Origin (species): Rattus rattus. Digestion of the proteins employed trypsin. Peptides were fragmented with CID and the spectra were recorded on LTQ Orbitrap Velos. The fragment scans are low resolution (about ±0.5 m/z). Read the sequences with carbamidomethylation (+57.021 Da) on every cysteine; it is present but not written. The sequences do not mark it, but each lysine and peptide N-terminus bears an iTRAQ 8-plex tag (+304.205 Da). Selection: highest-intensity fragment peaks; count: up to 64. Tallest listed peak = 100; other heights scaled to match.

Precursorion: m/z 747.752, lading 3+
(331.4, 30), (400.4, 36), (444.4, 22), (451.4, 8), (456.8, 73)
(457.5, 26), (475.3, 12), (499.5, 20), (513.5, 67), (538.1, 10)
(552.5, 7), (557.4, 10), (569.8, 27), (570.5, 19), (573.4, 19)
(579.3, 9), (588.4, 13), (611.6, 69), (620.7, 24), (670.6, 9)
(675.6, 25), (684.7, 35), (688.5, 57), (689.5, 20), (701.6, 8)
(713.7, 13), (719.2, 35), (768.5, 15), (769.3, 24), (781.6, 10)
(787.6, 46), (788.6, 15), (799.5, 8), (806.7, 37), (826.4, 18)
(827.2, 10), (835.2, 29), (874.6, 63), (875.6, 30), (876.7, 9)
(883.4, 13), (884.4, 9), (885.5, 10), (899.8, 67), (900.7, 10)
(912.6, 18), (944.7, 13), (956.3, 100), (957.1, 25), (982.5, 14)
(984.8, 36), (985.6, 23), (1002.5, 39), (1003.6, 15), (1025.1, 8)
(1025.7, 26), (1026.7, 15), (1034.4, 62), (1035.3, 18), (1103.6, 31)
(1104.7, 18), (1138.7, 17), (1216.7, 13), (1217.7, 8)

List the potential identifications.
DHLELILTQSVDEIGVR
Probability: 0.99
Also possible: nothing close

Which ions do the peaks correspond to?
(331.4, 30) y3+, (400.4, 36) b4++, (444.4, 22) y4+, (451.4, 8) unknown, (456.8, 73) b5++
(457.5, 26) unknown, (475.3, 12) unknown, (499.5, 20) unknown, (513.5, 67) b6++, (538.1, 10) unknown
(552.5, 7) y10++, (557.4, 10) b2+, (569.8, 27) b7++, (570.5, 19) unknown, (573.4, 19) y5+
(579.3, 9) unknown, (588.4, 13) unknown, (611.6, 69) b8-H2O++, (620.7, 24) b8++, (670.6, 9) b3+
(675.6, 25) b9-H2O++, (684.7, 35) b9++, (688.5, 57) y6+, (689.5, 20) y6+ M+1, (701.6, 8) unknown
(713.7, 13) unknown, (719.2, 35) b10-H2O++, (768.5, 15) unknown, (769.3, 24) unknown, (781.6, 10) b4-H2O+
(787.6, 46) y7+, (788.6, 15) y7+ M+1, (799.5, 8) b4+, (806.7, 37) unknown, (826.4, 18) unknown
(827.2, 10) unknown, (835.2, 29) b12++, (874.6, 63) y8+, (875.6, 30) y8+ M+1, (876.7, 9) unknown
(883.4, 13) unknown, (884.4, 9) unknown, (885.5, 10) unknown, (899.8, 67) b13++, (900.7, 10) unknown
(912.6, 18) b5+, (944.7, 13) unknown, (956.3, 100) b14++, (957.1, 25) unknown, (982.5, 14) unknown
(984.8, 36) b15++, (985.6, 23) unknown, (1002.5, 39) y9+, (1003.6, 15) y9+ M+1, (1025.1, 8) b16-H2O++
(1025.7, 26) b6+, (1026.7, 15) b6+ M+1, (1034.4, 62) b16++, (1035.3, 18) unknown, (1103.6, 31) y10+
(1104.7, 18) y10+ M+1, (1138.7, 17) b7+, (1216.7, 13) y11+, (1217.7, 8) y11+ M+1

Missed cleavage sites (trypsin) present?
No, none.

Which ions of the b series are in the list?
b2, b3, b4, b5, b6, b7, b8, b9, b12, b13, b14, b15 and b16.

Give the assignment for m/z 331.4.
The peak at m/z 331.4 is the ion y3+, which here means the last 3 residues (GVR), charge 1+.

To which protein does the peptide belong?
Large ribosomal subunit protein bL9m (Mrpl9, Q641X9, Rattus norvegicus), residues 89 to 105; number of other genes with the same peptide: 4.